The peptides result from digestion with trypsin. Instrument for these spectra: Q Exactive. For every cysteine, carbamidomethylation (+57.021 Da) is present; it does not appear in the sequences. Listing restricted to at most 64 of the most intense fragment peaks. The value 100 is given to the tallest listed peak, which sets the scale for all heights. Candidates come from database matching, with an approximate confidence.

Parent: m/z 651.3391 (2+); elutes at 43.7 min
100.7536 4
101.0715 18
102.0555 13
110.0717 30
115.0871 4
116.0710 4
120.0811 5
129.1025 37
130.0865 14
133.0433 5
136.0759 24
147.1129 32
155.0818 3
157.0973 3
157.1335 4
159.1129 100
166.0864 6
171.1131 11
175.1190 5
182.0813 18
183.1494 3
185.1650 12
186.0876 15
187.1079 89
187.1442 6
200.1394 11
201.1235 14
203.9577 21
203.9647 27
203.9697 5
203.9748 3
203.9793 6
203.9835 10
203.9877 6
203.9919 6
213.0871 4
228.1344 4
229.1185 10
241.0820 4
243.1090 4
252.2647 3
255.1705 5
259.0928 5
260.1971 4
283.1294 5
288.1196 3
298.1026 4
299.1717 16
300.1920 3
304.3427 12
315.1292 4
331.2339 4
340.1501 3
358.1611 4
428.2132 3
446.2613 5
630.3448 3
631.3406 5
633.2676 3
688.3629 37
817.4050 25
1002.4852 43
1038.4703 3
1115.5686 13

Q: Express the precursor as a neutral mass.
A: Result 1300.664 Da; calc: (m/z − 1.00728) × 2.

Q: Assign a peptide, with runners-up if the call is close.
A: SVLGQEGGQDAIK (prob. 0.99)

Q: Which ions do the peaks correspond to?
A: 101.0715 immonium Q; 102.0555 immonium E; 129.1025 y1-H2O; 130.0865 y1-NH3; 147.1129 y1; 159.1129 a2; 171.1131 internal LG; 186.0876 internal GQ; 187.1079 b2; 243.1090 internal GGQ; 260.1971 y2; 299.1717 internal LGQ; 300.1920 b3; 315.1292 internal GQE; 331.2339 y3; 428.2132 internal LGQE; 446.2613 y4; 631.3406 y6; 688.3629 y7; 817.4050 y8; 1002.4852 y10; 1115.5686 y11

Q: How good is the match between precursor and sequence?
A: The calculated m/z comes out at 651.3384, for an error of +1.0 ppm.

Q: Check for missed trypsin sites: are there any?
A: No, none.

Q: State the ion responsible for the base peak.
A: Ion: a2. m/z: 159.1129. Corresponds to the first 2 residues (SV), charge 1+, minus CO.